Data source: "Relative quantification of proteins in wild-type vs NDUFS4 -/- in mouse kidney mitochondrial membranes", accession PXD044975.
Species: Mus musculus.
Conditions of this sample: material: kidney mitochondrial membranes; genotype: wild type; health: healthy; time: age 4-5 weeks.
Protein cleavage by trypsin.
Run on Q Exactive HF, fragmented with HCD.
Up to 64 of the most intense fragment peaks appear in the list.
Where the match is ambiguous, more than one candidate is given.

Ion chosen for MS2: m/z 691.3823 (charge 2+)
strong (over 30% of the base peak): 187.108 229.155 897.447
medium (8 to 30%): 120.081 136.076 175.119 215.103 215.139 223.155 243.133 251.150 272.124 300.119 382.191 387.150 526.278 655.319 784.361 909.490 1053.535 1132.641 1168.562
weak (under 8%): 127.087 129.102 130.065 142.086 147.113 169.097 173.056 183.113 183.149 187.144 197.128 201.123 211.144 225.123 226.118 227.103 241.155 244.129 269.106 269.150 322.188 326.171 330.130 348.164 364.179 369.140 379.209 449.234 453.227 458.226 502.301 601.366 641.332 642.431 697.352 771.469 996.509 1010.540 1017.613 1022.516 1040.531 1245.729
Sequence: ELTLMALHMIPL
Confidence in the match: 0.65
Alternatives: anything else - 0.35
Ions assigned: y2 (229.155) | a2 (215.139) | b2 (243.133) | b8 (909.490) | int. LHM (382.191) | b3-H2O (326.171) | int. ALH (322.188) | b9 (1040.531) | int. MALH (453.227) | y2-H2O (211.144) | b6-H2O (641.332) | b9-H2O (1022.516) | b2-H2O (225.123)